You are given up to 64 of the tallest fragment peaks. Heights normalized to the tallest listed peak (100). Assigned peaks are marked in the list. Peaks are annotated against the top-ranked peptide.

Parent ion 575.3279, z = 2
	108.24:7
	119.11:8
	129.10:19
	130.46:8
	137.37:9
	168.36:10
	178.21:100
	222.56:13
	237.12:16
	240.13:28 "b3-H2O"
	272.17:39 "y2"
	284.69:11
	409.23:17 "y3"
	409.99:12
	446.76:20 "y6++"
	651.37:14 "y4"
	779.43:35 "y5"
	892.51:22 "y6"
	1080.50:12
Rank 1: GSILQK[+114.0429]HPR
Chance of being right: 0.99
Elemental formula: C49H84N18O14
Monoisotopic mass: 1148.6414 Da
Mass error: -0.2 ppm
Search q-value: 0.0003
Protein: Translation initiation factor eIF2B subunit gamma (EIF2B3, Q9NR50)
Protein positions: 184-192
Taxon: Homo sapiens
Observed mass: 1148.641 Da
Order not fixed by the main ion series: G1-I3, P8-R9

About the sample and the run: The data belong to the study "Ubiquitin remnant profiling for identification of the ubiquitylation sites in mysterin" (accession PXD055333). This sample is of Homo sapiens origin. Proteins were digested with trypsin. Fragmentation: HCD; instrument: Orbitrap Fusion Lumos.